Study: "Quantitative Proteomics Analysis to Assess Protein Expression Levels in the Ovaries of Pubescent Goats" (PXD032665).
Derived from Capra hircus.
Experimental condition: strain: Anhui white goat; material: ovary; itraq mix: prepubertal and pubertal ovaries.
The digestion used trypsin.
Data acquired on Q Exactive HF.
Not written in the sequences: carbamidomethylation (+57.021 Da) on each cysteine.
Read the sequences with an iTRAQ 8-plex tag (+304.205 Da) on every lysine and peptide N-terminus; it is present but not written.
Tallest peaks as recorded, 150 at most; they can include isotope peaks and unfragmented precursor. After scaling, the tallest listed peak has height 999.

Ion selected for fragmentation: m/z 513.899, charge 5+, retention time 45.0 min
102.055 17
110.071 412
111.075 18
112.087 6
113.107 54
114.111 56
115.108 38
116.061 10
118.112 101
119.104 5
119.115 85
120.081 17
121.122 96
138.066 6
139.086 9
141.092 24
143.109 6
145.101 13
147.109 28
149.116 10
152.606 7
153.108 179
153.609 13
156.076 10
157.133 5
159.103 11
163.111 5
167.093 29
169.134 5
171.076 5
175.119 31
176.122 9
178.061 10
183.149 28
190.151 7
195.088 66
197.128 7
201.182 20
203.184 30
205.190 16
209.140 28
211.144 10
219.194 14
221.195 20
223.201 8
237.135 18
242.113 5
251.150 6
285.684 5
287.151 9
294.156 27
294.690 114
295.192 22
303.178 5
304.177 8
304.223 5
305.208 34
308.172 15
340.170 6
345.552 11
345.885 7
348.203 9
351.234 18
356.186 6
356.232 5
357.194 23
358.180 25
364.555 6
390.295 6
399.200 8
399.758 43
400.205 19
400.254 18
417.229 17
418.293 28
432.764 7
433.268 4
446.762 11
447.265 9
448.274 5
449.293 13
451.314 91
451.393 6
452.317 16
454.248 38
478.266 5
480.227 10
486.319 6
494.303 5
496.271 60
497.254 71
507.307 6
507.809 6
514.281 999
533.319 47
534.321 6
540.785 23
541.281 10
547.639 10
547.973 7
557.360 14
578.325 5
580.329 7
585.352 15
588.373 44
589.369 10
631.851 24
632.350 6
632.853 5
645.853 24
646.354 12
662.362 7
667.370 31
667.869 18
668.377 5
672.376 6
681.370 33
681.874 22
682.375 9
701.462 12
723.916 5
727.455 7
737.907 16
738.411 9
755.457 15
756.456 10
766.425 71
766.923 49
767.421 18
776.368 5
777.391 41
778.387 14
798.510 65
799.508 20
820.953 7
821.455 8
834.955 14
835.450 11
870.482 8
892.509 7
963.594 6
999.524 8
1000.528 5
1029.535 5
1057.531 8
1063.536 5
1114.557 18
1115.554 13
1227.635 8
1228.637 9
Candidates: {"LDEDFRPLALGHVPLHK": "secure, 99%"}
Formula: C104[13C]14H189N31[15N]2O30 | Calculated monoisotopic mass: 2564.4689 Da | Cleavages seen: 14 of 16 | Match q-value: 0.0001 | Order taken from the database: F5-R6, P7-L8
Ions assigned:
- y1, 451.314
- y2, 588.373
- y2²⁺, 294.690
- y3, 701.462
- y3²⁺, 351.234
- y4, 798.510
- y4²⁺, 399.758
- y5²⁺, 449.293
- y6³⁺, 345.552
- y7³⁺, 364.555
- b1, 418.293
- b2, 533.319
- b3, 662.362
- b4, 777.391
- b6²⁺, 540.785
- b8²⁺, 645.853
- b9²⁺, 681.370
- b10²⁺, 737.907
- b11²⁺, 766.425
- b12²⁺, 834.955
- b6-NH3, 1063.536
- b9-H2O²⁺, 672.376
- a1, 390.295
- internal GH-CO, 167.093
- internal VP-CO, 169.134
- internal PL-CO, 183.149
- internal GH, 195.088
- internal VP, 197.128
- internal HV-CO, 209.140
- internal PL, 211.144
- internal HV, 237.135
- internal LH, 251.150
- internal GHV, 294.156
- internal FR, 304.177
- internal LGH, 308.172
- internal PLH, 348.203
- imm E, 102.055
- imm H, 110.071
- imm R-NH3, 112.087
- reporter, 113.107
- reporter, 114.111
- reporter, 115.108
- reporter, 118.112
- reporter, 119.104
- reporter, 119.115
- reporter, 121.122
- imm H iso1, 111.075
- y2²⁺ iso1, 295.192
- y6³⁺ iso1, 345.885
- y1 iso1, 452.317
- b2 iso1, 534.321
- b8²⁺ iso1, 646.354
- b9²⁺ iso1, 681.874
- b9²⁺ iso2, 682.375
- b10²⁺ iso1, 738.411
- b11²⁺ iso1, 766.923
- b11²⁺ iso2, 767.421
- y4 iso1, 799.508
- b12²⁺ iso1, 835.450